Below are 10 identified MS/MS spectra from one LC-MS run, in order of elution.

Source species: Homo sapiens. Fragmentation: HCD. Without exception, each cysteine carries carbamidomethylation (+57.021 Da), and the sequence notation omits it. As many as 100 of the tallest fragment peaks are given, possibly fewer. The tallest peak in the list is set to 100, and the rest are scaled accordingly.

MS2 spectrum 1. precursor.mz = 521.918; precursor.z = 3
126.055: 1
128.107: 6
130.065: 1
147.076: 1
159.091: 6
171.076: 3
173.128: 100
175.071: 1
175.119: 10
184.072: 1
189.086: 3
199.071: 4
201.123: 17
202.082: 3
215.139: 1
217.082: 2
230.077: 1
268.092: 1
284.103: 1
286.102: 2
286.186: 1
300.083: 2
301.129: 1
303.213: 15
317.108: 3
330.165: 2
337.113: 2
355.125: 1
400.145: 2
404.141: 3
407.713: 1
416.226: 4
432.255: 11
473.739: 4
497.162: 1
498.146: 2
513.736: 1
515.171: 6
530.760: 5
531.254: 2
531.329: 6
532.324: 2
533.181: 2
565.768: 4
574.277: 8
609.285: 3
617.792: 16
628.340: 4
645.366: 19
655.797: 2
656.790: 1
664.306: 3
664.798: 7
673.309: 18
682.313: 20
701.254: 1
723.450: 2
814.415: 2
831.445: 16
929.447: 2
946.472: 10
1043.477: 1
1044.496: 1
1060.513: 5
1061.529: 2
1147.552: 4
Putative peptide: SIESSNDWNVEKR (confidence 0.99)
Modified residues: none; Monoisotopic mass: 1562.7325 Da; Bonds covered: 11 of 12; Species: Homo sapiens
Peak labels: 147.076 is int. SS-CO, 159.091 is Imm-W, 173.128 is a2, 175.071 is int. SS, 175.119 is y1, 184.072 is int. SN-H2O, 189.086 is int. ES-CO, 199.071 is int. ES-H2O, 201.123 is b2, 202.082 is int. SN, 217.082 is int. ES, 230.077 is int. ND, 286.186 is y2-NH3, 301.129 is int. WN, 303.213 is y2, 317.108 is int. SND, 330.165 is b3, 404.141 is int. SSND, 407.713 is y6-NH3^2, 416.226 is y6^2, 432.255 is y3, 473.739 is y7^2, 530.760 is y8^2, 531.329 is y4, 565.768 is y9-NH3^2, 574.277 is y9^2, 609.285 is y10-NH3^2, 617.792 is y10^2, 628.340 is y5-NH3, 645.366 is y5, 673.309 is y11-H2O^2, 682.313 is y11^2, 814.415 is y6-NH3, 831.445 is y6, 929.447 is y7-NH3, 946.472 is y7, 1060.513 is y8, 1147.552 is y9

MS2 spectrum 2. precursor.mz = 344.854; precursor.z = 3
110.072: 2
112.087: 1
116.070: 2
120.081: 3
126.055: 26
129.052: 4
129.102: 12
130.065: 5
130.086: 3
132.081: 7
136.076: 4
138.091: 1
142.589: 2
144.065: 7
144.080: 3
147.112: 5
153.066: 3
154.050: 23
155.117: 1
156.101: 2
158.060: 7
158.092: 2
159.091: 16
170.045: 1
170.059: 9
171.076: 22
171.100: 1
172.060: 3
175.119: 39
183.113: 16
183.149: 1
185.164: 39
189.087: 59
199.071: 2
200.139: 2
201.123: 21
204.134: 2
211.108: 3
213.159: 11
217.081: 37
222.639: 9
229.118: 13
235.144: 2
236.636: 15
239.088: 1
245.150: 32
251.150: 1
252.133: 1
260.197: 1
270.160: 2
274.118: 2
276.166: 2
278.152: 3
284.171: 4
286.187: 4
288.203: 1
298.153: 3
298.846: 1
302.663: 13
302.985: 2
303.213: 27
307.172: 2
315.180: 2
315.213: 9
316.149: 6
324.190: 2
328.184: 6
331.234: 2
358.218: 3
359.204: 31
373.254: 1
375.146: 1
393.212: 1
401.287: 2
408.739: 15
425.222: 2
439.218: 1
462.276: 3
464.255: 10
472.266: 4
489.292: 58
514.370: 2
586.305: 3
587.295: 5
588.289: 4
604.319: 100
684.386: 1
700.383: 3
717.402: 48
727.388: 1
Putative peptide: SEVLDWKR (confidence 0.99)
Modified residues: none; Monoisotopic mass: 1031.5400 Da; Bonds covered: 6 of 7; Species: Homo sapiens
Peak labels: 112.087 is Imm-R-NH3, 158.092 is y1-NH3, 159.091 is Imm-W, 175.119 is y1, 185.164 is int. VL-CO, 189.087 is a2, 199.071 is b2-H2O, 201.123 is int. EV-CO, 211.108 is int. EV-H2O, 213.159 is int. VL, 217.081 is b2, 229.118 is int. EV, 236.636 is y3-NH3^2, 245.150 is y3^2, 286.187 is y2-NH3, 302.663 is y4^2, 303.213 is y2, 315.180 is int. WK, 316.149 is b3, 328.184 is int. VLD, 359.204 is y5^2, 408.739 is y6^2, 464.255 is y7-H2O^2, 472.266 is y3-NH3, 489.292 is y3, 586.305 is y4-H2O, 587.295 is y4-NH3, 604.319 is y4, 717.402 is y5

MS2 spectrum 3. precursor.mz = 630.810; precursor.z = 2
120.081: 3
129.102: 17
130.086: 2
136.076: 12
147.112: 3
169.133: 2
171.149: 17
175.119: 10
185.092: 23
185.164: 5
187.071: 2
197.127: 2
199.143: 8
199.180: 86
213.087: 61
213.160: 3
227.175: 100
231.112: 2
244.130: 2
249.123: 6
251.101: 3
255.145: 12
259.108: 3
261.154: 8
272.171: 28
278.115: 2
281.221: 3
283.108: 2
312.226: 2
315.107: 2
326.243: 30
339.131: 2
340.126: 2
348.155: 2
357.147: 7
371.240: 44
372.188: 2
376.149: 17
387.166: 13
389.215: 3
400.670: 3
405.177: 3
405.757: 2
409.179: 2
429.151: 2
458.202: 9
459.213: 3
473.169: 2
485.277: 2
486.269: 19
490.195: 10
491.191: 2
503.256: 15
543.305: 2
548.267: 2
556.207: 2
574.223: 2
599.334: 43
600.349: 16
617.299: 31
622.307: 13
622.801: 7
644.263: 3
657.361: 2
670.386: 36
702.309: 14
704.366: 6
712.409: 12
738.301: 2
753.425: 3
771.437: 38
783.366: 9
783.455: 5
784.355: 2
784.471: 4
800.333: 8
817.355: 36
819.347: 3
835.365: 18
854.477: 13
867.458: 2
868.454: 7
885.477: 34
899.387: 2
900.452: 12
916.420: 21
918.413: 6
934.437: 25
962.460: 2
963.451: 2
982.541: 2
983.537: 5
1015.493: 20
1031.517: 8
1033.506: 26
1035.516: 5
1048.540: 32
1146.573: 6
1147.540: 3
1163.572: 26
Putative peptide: PDYNTALDVPR (confidence 0.90)
Modified residues: none; Monoisotopic mass: 1259.6146 Da; Bonds covered: 9 of 10; Species: Homo sapiens
Peak labels: 136.076 is Imm-Y, 175.119 is y1, 185.092 is a2, 213.087 is b2, 255.145 is y2-NH3, 272.171 is y2, 348.155 is a3, 371.240 is y3, 376.149 is b3, 473.169 is b4-NH3, 486.269 is y4, 490.195 is b4, 622.307 is p-NH3^2, 644.263 is b6-H2O, 670.386 is y6, 753.425 is y7-H2O, 771.437 is y7, 867.458 is y8-H2O, 868.454 is y8-NH3, 885.477 is y8, 1031.517 is y9-NH3, 1048.540 is y9, 1163.572 is y10

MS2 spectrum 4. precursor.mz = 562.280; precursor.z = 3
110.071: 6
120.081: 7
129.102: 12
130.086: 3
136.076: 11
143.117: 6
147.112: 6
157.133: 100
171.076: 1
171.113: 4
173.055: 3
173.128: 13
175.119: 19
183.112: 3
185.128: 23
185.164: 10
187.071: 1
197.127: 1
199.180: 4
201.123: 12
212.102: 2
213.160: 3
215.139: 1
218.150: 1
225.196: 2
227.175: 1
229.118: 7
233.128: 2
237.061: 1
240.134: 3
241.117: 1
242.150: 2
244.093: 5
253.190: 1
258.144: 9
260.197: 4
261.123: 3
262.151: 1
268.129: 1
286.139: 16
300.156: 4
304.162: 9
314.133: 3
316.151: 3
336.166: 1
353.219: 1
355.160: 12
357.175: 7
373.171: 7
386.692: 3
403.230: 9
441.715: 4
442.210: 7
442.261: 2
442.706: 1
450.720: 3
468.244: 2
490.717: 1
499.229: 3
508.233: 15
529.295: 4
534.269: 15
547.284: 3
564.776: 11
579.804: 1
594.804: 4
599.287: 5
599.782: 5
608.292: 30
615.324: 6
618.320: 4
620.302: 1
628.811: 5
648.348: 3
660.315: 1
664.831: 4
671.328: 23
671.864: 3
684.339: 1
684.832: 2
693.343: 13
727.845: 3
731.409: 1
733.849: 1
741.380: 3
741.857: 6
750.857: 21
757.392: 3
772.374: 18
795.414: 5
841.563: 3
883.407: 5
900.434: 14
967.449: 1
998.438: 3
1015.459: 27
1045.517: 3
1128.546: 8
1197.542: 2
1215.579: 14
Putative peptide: AIDGLSLDQTHMVER (confidence 0.99)
Modified residues: none; Monoisotopic mass: 1683.8250 Da; Bonds covered: 13 of 14; Species: Homo sapiens
Peak labels: 110.071 is Imm-H, 143.117 is int. GL-CO, 157.133 is a2, 171.113 is int. GL, 173.055 is int. DG, 173.128 is int. LS-CO, 175.119 is y1, 183.112 is int. LS-H2O, 185.128 is b2, 201.123 is int. LS, 229.118 is int. ID, 240.134 is int. GLS-H2O, 244.093 is int. DQ, 258.144 is int. GLS, 286.139 is int. IDG, 300.156 is b3, 304.162 is y2, 316.151 is int. SLD, 336.166 is y5^2, 357.175 is b4, 373.171 is int. DGLS, 386.692 is y6^2, 403.230 is y3, 441.715 is y7-H2O^2, 442.210 is y7-NH3^2, 450.720 is y7^2, 499.229 is y8-H2O^2, 508.233 is y8^2, 534.269 is y4, 564.776 is y9^2, 599.287 is y10-H2O^2, 599.782 is y10-NH3^2, 608.292 is y10^2, 664.831 is y11^2, 671.328 is y5, 684.339 is y12-H2O^2, 684.832 is y12-NH3^2, 693.343 is y12^2, 741.857 is y13-H2O^2, 750.857 is y13^2, 772.374 is y6, 883.407 is y7-NH3, 900.434 is y7, 998.438 is y8-NH3, 1015.459 is y8, 1128.546 is y9, 1215.579 is y10

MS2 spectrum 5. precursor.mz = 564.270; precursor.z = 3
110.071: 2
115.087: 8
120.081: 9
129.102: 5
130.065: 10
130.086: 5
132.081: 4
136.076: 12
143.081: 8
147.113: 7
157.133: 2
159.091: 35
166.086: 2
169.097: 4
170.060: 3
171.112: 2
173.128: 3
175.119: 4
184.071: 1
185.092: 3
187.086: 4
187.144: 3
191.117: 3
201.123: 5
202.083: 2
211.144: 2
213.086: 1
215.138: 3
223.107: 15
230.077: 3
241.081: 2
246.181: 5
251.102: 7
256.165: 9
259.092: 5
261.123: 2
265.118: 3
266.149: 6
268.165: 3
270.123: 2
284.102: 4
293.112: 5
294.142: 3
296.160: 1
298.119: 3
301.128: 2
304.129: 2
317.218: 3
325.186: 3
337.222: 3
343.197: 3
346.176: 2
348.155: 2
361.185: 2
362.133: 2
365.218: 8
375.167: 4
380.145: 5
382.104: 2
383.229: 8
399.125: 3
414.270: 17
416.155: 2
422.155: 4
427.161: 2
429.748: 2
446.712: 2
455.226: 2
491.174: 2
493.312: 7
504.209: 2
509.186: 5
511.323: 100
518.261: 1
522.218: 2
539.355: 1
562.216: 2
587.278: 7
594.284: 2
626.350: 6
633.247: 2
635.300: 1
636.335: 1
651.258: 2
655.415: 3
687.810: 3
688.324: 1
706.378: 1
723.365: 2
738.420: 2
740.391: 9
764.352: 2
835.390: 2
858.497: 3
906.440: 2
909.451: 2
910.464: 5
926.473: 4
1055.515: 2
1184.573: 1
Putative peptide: AAISYEEWNDPPAVK picked at isotope +1 (confidence 0.90)
Modified residues: none; Monoisotopic mass: 1688.8046 Da; Bonds covered: 12 of 14; Species: Homo sapiens
Peak labels: 115.087 is a2, 129.102 is y1-H2O, 130.086 is y1-NH3, 136.076 is Imm-Y, 143.081 is b2, 147.113 is y1, 159.091 is Imm-W, 169.097 is int. PA, 171.112 is int. AV, 173.128 is int. IS-CO, 185.092 is int. DP-CO, 201.123 is int. IS, 202.083 is int. ND-CO, 213.086 is int. DP, 223.107 is int. SY-CO, 230.077 is int. ND, 241.081 is int. EE-H2O, 246.181 is y2, 251.102 is int. SY, 256.165 is b3, 259.092 is int. EE, 265.118 is int. YE-CO, 266.149 is int. PPA, 268.165 is int. PAV, 293.112 is int. YE, 301.128 is int. WN, 317.218 is y3, 325.186 is b4-H2O, 343.197 is b4, 362.133 is int. SYE-H2O, 365.218 is int. PPAV, 380.145 is int. SYE, 414.270 is y4, 416.155 is int. WND, 422.155 is int. YEE, 455.226 is y8-NH3^2, 509.186 is int. SYEE, 511.323 is y5, 626.350 is y6, 635.300 is b6, 723.365 is y7-NH3, 740.391 is y7, 764.352 is b7, 909.451 is y8-NH3, 926.473 is y8, 1055.515 is y9

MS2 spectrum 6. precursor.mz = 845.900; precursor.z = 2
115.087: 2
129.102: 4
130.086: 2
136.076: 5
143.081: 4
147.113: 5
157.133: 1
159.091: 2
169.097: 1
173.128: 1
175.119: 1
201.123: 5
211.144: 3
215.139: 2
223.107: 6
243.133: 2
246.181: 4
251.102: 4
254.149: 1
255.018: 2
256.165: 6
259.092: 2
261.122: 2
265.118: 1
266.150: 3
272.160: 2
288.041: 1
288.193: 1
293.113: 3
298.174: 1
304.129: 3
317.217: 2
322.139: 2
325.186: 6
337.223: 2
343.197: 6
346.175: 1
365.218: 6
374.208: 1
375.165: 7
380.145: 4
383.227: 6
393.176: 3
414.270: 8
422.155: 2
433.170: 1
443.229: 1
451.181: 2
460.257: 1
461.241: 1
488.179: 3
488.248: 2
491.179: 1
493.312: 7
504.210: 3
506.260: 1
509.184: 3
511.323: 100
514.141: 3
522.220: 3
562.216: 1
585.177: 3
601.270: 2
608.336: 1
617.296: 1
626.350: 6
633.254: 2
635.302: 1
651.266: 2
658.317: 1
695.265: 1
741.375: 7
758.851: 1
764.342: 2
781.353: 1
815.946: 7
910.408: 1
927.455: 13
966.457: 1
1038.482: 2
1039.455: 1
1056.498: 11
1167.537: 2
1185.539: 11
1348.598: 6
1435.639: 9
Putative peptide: AAISYEEWN[Deamidated]DPPAVK (confidence 0.99)
Modified residues: deamidation on N9; Monoisotopic mass: 1689.7886 Da; Bonds covered: 13 of 14; Species: Homo sapiens
Peak labels: 115.087 is a2, 129.102 is y1-H2O, 130.086 is y1-NH3, 136.076 is Imm-Y, 143.081 is b2, 147.113 is y1, 159.091 is Imm-W, 169.097 is int. PA, 173.128 is int. IS-CO, 201.123 is int. IS, 223.107 is int. SY-CO, 246.181 is y2, 251.102 is int. SY, 254.149 is int. AIS-H2O, 256.165 is b3, 259.092 is int. EE, 265.118 is int. YE-CO, 266.150 is int. PPA, 272.160 is int. AIS, 293.113 is int. YE, 317.217 is y3, 325.186 is b4-H2O, 343.197 is b4, 365.218 is int. PPAV, 380.145 is int. SYE, 414.270 is y4, 422.155 is int. YEE, 488.248 is b5-H2O, 506.260 is b5, 509.184 is int. SYEE, 511.323 is y5, 608.336 is y6-H2O, 617.296 is b6-H2O, 626.350 is y6, 635.302 is b6, 741.375 is y7, 764.342 is b7, 927.455 is y8, 1038.482 is y9-H2O, 1056.498 is y9, 1167.537 is y10-H2O, 1185.539 is y10, 1348.598 is y11, 1435.639 is y12

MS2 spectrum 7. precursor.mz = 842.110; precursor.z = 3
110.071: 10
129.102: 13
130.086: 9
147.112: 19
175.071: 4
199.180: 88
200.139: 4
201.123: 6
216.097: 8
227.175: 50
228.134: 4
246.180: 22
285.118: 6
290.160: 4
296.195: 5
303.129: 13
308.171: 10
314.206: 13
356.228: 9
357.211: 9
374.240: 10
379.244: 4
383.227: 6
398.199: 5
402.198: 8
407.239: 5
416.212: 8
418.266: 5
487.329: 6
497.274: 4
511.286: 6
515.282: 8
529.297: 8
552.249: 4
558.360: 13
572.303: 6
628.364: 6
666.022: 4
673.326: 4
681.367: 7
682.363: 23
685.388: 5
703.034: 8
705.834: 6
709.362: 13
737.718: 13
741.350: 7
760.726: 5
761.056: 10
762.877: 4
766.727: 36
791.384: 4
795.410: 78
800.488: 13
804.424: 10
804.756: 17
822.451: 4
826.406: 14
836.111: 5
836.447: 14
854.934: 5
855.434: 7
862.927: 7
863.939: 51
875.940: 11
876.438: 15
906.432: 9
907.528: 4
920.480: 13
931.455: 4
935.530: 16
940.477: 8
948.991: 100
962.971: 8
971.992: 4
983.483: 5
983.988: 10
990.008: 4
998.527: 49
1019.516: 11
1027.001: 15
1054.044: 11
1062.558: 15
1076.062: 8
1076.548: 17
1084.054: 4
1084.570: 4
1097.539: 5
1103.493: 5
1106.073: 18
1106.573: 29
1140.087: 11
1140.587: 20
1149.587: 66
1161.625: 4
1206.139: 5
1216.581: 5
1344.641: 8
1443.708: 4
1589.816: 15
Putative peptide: LLSSQVGLHPEYREDLEALQVK (confidence 0.90)
Modified residues: none; Monoisotopic mass: 2523.3333 Da; Bonds covered: 16 of 21; Species: Homo sapiens
Peak labels: 110.071 is Imm-H, 129.102 is y1-H2O, 130.086 is y1-NH3, 147.112 is y1, 175.071 is int. SS, 199.180 is a2, 200.139 is int. QV-CO, 201.123 is int. LS, 216.097 is int. SQ, 227.175 is b2, 228.134 is int. QV, 246.180 is y2, 285.118 is int. SSQ-H2O, 296.195 is b3-H2O, 303.129 is int. SSQ, 308.171 is int. GLH, 314.206 is b3, 356.228 is y3-H2O, 357.211 is y3-NH3, 374.240 is y3, 383.227 is b4-H2O, 402.198 is int. SSQV, 407.239 is int. VGLH, 416.212 is int. LSSQ, 487.329 is y4, 511.286 is b5-H2O, 529.297 is b5, 558.360 is y5, 572.303 is b11-H2O^2, 628.364 is b6, 682.363 is y11^2, 685.388 is b7, 737.718 is y19^3, 766.727 is y20^3, 795.410 is y13^2, 800.488 is y7, 804.424 is y21^3, 804.756 is y21^3 M+1, 836.111 is p-H2O^3, 836.447 is p-NH3^3, 854.934 is y14-H2O^2, 855.434 is y14-NH3^2, 862.927 is b15^2, 863.939 is y14^2, 920.480 is y15^2, 935.530 is b9, 940.477 is y16-NH3^2, 948.991 is y16^2, 983.988 is b17^2, 990.008 is y17-NH3^2, 998.527 is y17^2, 1019.516 is b18^2, 1054.044 is y18-NH3^2, 1062.558 is y18^2, 1076.062 is b19^2, 1106.073 is y19^2, 1106.573 is y19^2 M+1, 1140.087 is b20^2, 1140.587 is y20-H2O^2, 1149.587 is y20^2, 1161.625 is b11, 1206.139 is y21^2, 1589.816 is y13

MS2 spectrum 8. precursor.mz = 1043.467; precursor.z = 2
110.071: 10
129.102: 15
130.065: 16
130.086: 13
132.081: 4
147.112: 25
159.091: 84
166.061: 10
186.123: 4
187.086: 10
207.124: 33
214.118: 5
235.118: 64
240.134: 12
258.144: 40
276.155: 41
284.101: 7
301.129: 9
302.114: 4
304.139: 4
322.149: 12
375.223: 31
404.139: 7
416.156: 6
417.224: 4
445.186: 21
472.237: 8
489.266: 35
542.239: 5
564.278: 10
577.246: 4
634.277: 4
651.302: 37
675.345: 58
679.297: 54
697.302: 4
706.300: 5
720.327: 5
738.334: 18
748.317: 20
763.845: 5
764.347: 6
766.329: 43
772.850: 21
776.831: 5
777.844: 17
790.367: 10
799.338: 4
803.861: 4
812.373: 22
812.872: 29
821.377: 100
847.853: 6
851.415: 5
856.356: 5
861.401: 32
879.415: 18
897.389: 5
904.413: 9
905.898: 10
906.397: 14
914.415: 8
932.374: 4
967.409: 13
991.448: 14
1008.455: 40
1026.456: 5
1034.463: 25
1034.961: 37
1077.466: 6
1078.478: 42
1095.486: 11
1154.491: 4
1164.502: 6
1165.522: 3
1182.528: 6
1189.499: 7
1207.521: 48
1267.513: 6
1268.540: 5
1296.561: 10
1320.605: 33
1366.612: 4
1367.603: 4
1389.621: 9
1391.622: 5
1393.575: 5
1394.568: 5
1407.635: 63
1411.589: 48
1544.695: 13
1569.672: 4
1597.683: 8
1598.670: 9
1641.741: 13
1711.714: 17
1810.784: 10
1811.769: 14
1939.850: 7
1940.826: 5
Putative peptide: [Gln->pyro-Glu]-QFWPHSIESSNDWNVEK (confidence 0.99)
Modified residues: cyclisation to pyroglutamate on the N-terminus; Monoisotopic mass: 2084.9228 Da; Bonds covered: 15 of 16; Species: Homo sapiens
Peak labels: 110.071 is Imm-H, 129.102 is y1-H2O, 130.086 is y1-NH3, 147.112 is y1, 159.091 is Imm-W, 186.123 is int. NV-CO, 207.124 is int. PH-CO, 214.118 is int. NV, 235.118 is int. PH, 258.144 is y2-H2O, 276.155 is y2, 301.129 is int. WN, 302.114 is int. DW, 304.139 is int. PHS-H2O, 322.149 is int. PHS, 375.223 is y3, 404.139 is int. SSND, 416.156 is int. NDW, 445.186 is b3, 472.237 is y4-NH3, 489.266 is y4, 542.239 is b4, 564.278 is int. PHSIE, 651.302 is a5, 675.345 is y5, 679.297 is b5, 706.300 is b12^2, 738.334 is a6, 748.317 is b6-H2O, 763.845 is y13-H2O^2, 764.347 is y13-H2O^2 M+1, 766.329 is b6, 772.850 is y13^2, 790.367 is y6, 799.338 is b13^2, 812.373 is y14-H2O^2, 812.872 is y14-NH3^2, 821.377 is y14^2, 847.853 is b14-NH3^2, 851.415 is a7, 856.356 is b14^2, 861.401 is b7-H2O, 879.415 is b7, 904.413 is y7, 905.898 is b15^2, 906.397 is b15^2 M+1, 914.415 is y15^2, 991.448 is y8, 1008.455 is b8, 1034.463 is p-H2O^2, 1034.961 is p-NH3^2, 1078.478 is y9, 1095.486 is b9, 1164.502 is b10-H2O, 1182.528 is b10, 1189.499 is y10-H2O, 1207.521 is y10, 1296.561 is b11, 1320.605 is y11, 1389.621 is y12-H2O, 1393.575 is b12-H2O, 1394.568 is b12-NH3, 1407.635 is y12, 1411.589 is b12, 1544.695 is y13, 1641.741 is y14, 1711.714 is b14, 1810.784 is b15

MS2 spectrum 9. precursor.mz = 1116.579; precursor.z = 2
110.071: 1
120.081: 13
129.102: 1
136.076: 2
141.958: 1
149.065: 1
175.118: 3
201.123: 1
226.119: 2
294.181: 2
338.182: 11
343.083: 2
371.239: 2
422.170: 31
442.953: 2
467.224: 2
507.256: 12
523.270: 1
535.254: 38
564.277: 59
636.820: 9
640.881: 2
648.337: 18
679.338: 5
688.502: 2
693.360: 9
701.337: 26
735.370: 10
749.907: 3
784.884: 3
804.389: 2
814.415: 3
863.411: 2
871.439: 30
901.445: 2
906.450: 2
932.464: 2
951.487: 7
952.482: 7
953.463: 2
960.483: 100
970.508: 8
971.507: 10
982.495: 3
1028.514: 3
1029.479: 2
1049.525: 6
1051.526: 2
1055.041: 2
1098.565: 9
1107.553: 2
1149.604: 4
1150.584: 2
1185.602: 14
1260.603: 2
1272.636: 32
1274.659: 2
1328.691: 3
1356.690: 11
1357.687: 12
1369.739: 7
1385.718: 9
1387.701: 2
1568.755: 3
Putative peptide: [Acetyl]-PRQYFLLSSQVGLHPEYR (confidence 0.99)
Modified residues: acetylation on the N-terminus; Monoisotopic mass: 2231.1487 Da; Bonds covered: 13 of 17; Species: Homo sapiens
Peak labels: 110.071 is Imm-H, 120.081 is Imm-F, 136.076 is Imm-Y, 175.118 is y1, 201.123 is int. LS, 338.182 is y2, 467.224 is y3, 564.277 is y4, 636.820 is y11^2, 693.360 is y12^2, 701.337 is y5, 749.907 is y13^2, 814.415 is y6, 871.439 is y7, 960.483 is y16-NH3^2, 970.508 is y8, 1098.565 is y9, 1185.602 is y10, 1272.636 is y11, 1385.718 is y12

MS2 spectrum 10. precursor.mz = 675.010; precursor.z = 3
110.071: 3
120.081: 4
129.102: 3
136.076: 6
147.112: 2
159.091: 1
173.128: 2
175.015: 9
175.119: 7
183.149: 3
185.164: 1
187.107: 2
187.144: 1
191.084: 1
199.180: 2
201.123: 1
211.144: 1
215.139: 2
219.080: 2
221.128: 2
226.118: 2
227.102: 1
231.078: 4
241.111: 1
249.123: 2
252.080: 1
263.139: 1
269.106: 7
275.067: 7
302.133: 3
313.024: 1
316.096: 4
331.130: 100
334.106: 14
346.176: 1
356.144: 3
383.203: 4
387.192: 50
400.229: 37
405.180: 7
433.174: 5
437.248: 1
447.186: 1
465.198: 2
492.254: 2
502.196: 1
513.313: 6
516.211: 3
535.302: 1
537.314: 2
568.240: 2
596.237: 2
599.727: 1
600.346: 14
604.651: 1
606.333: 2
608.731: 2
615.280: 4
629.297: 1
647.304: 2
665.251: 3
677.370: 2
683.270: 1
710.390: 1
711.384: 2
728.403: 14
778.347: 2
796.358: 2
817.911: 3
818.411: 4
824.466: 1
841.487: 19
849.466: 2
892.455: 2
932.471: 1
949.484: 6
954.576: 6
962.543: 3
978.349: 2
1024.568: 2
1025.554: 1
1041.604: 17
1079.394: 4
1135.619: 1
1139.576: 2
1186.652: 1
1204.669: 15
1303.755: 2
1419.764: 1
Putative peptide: EEKMSDVYSILQSIPQR (confidence 0.99)
Modified residues: none; Monoisotopic mass: 2022.0092 Da; Bonds covered: 9 of 16; Species: Homo sapiens
Peak labels: 136.076 is Imm-Y, 173.128 is int. SI-CO, 175.119 is y1, 183.149 is int. IP-CO, 191.084 is int. MS-CO, 201.123 is int. SI, 211.144 is int. IP, 219.080 is int. MS, 226.118 is int. PQ, 263.139 is int. VY, 302.133 is int. SDV, 316.096 is int. MSD-H2O, 334.106 is int. MSD, 383.203 is y3-NH3, 400.229 is y3, 433.174 is int. MSDV, 465.198 is int. SDVY, 513.313 is y4, 600.346 is y5, 710.390 is y6-H2O, 711.384 is y6-NH3, 728.403 is y6, 824.466 is y7-NH3, 841.487 is y7, 954.576 is y8, 1041.604 is y9, 1186.652 is y10-H2O, 1204.669 is y10